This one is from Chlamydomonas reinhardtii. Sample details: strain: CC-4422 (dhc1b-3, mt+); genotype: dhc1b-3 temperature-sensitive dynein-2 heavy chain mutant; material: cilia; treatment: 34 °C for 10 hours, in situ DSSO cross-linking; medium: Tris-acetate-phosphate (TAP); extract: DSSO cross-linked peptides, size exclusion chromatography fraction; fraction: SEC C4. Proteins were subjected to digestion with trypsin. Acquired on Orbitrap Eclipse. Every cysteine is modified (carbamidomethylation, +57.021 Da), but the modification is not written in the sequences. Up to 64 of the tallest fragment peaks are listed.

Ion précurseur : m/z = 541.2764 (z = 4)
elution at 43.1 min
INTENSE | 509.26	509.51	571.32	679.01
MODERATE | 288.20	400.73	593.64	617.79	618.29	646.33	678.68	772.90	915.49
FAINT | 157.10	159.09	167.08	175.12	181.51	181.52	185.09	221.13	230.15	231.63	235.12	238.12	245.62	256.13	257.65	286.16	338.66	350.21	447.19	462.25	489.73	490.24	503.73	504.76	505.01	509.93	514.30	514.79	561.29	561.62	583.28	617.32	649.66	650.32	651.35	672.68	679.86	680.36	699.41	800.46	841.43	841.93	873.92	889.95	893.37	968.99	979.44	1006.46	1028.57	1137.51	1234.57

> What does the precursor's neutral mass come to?
2161.076 Da. Working: subtract the proton mass 1.00728 from the m/z, then multiply by 4.

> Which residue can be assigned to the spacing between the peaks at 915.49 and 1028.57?
Difference 113.08, in line with leucine or isoleucine (L/I) (residue mass 113.08).

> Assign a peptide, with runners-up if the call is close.
GAPSAPHWGCLLDTKGPEIR (99%)

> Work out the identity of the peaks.
159.09 imm W, 175.12 y1, 238.12 int. APS-H2O, 256.13 int. APS, 257.65 y4^2, 286.16 y5^2, 288.20 y2, 350.21 y6^2, 400.73 y7^2, 490.24 int. PSAPH, 509.26 y18^4, 509.51 y18^4 13C, 514.30 y4, 514.79 y9^2, 561.29 y14^3, 561.62 y14^3 13C, 571.32 y5, 593.64 y15^3, 617.32 y16^3, 646.33 y17^3, 651.35 y11^2, 678.68 y18^3, 679.01 y18^3 13C, 679.86 y12^2, 680.36 y12^2 13C, 699.41 y6, 772.90 y13^2, 800.46 y7, 841.43 y14^2, 841.93 y14^2 13C, 889.95 y15^2, 915.49 y8, 968.99 y17^2, 1028.57 y9